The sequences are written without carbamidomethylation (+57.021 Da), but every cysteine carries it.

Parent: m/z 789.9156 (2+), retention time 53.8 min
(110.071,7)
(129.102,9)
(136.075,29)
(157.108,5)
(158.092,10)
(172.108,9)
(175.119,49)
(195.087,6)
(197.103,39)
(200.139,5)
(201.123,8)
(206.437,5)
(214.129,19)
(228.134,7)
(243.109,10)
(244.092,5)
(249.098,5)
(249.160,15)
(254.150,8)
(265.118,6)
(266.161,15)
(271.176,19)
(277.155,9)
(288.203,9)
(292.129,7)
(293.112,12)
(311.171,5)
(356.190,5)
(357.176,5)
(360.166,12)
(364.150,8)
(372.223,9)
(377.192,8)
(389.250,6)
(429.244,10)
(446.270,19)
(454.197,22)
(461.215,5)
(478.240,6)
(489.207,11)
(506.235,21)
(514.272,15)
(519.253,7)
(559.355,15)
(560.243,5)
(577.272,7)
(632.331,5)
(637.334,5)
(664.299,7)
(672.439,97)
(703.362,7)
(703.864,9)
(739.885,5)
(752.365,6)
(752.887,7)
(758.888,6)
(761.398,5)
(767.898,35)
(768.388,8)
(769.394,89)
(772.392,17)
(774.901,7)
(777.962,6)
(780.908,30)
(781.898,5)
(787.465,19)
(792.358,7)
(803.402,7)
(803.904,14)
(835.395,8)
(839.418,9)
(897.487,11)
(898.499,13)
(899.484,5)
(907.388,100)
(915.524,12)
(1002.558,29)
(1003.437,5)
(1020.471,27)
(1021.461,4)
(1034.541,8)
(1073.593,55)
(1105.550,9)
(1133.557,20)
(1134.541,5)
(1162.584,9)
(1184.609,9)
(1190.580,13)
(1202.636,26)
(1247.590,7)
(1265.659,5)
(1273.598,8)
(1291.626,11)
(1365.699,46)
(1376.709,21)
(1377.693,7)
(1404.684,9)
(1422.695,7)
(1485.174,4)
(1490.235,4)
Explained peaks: {"y(1)+ +R": 175.12, "y(2)+ +L": 288.20, "y(3)+ +T": 389.25, "y(4)+ +G": 446.27, "y(5)+ +L": 559.36, "y(6)+ +L": 672.44, "y(7)+ +D": 787.47, "y(8)+ +Q": 915.52, "y(9)+ +S": 1002.56, "y(10)+ +A": 1073.59, "y(11)+ +E": 1202.64, "y(12)+ +Y": 1365.70, "y(13)++ +R": 761.40, "b(2)+ +GR": 214.13, "b(3)+ +Y": 377.19, "b(4)+ +E": 506.24, "b(5)+ +A": 577.27, "b(6)+ +S": 664.30, "b(7)+ +Q": 792.36, "b(8)+ +D": 907.39, "b(8)++": 454.20, "b(9)+ +L": 1020.47, "b(10)+ +L": 1133.56, "b(11)+ +G": 1190.58, "b(12)+ +T": 1291.63, "y(1)-H2O+": 157.11, "y(1)-NH3+": 158.09, "y(2)-NH3+": 271.18, "y(3)-NH3+": 372.22, "y(4)-NH3+": 429.24, "y(8)-NH3+": 898.50, "y(13)-NH3++": 752.89, "b(2)-NH3+": 197.10, "b(3)-NH3+": 360.17, "b(4)-NH3+": 489.21, "b(5)-NH3+": 560.24, "b(9)-NH3+": 1003.44, "a(4)+": 478.24, "a(11)+": 1162.58, "parent-H2O++": 780.91, "QD internal": 244.09, "YE-CO internal": 265.12, "YE internal": 293.11, "QDL internal": 357.18, "YEA internal": 364.15, "imm Y": 136.08}
Best hit: GRYEASQDLLGTLR
Estimated probability: 0.99
Formula: C67H111N21O23
Theoretical neutral mass: 1577.8162 Da
Precursor mass error: +0.3 ppm
Share of listed intensity explained: 63%
Precursor neutral mass: 1577.817 Da
Stretches of unproven order: none

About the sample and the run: Sampled organism(s): Homo sapiens. Sample details: clinical group: histologically normal; time: adult; material: retina; extract: basic reversed-phase peptide fractionation; method: basic reversed-phase fractionation, LTQ Orbitrap Elite; fraction: 11. enzyme=trypsin. The spectra were recorded with HCD fragmentation.